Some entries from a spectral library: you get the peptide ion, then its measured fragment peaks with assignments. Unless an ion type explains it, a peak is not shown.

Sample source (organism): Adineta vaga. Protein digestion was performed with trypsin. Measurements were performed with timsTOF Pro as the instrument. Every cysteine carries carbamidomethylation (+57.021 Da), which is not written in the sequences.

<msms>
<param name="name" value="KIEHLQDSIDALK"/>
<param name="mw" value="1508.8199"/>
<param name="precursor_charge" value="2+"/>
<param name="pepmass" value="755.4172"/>
<productMz>331.233 353.222 371.232 380.196 432.729 446.262 476.252 480.295 508.287 570.303 590.305 590.807 616.820 621.375 625.828 626.325 634.829 635.326 646.369 682.365 691.366 691.873 746.419 746.910 749.433 761.408 864.462 872.439 889.462 951.493 1002.552 1139.611 1250.636</productMz>
<y>31 20 19 17 25 40 21 14 74 55 62 74 17 87 67 100 41 53 18 32 29 43 27 21 23 15 36 26 85 19 63 43 37</y>
<annotation>"y3" "b3-18" "b3" "int(IEH)" "b7^2+" "y4" "b8^2+" "a4" "b4" "y10^2+" "b10^2+" "b10^2+ M+1" "b11-18^2+" "b5" "b11^2+" "y11-17^2+" "y11^2+" "y11^2+ M+1" "y6" "b12^2+" "y12^2+" "y12^2+ M+1" "prec-18^2+" "prec-17^2+" "b6" "y7" "b7" "y8-17" "y8" "b8" "y9" "y10" "b11"</annotation>
</msms>
Posterior probability: 99%

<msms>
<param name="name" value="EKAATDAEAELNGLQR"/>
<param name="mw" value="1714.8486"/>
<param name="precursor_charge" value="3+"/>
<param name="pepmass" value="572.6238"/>
<productMz>240.137 303.176 311.170 382.213 400.219 408.691 416.266 473.285 483.256 501.268 570.302 587.327 598.290 616.295 650.810 651.310 669.320 683.387 687.335 700.411 788.381 798.367 812.428 816.373 829.456 869.404 883.465 887.412 900.496 1016.454</productMz>
<y>4 12 4 3 3 7 3 36 6 4 9 100 32 15 6 7 9 5 25 76 7 11 7 39 43 7 6 11 18 26</y>
<annotation>"b2-18" "y2" "b3-18" "b4-18" "b4" "b8^2+" "y3" "y4" "b5-18" "b5" "y5-17" "y5" "b6-18" "b6" "b13^2+" "b13^2+ M+1" "b7-18" "y6-17" "b7" "y6" "a8" "b8-18" "y7-17" "b8" "y7" "b9-18" "y8-17" "b9" "y8" "b10"</annotation>
</msms>
Posterior probability: 99%

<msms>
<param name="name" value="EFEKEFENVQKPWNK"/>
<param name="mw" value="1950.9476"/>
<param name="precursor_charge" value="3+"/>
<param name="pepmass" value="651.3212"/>
<productMz>259.105 277.122 447.231 450.263 516.248 518.711 544.287 608.314 632.289 645.294 645.321 645.644 663.291 672.387 709.848 773.906 783.418 800.442 829.422 838.422 903.429 921.397 1035.452</productMz>
<y>12 7 7 13 15 9 66 25 9 22 100 13 7 23 15 31 11 26 7 11 8 15 9</y>
<annotation>"b2-18" "b2" "y3" "y7^2+" "b4-18" "b8-17^2+" "y4" "y14^3+" "b10-17^2+" "b5-18" "prec-18^3+" "prec-17^3+" "b5" "y5" "y11^2+" "y12^2+" "y6-17" "y6" "y13-18^2+" "y13^2+" "b14^2+" "b7-18" "b8-18"</annotation>
</msms>
Posterior probability: 99%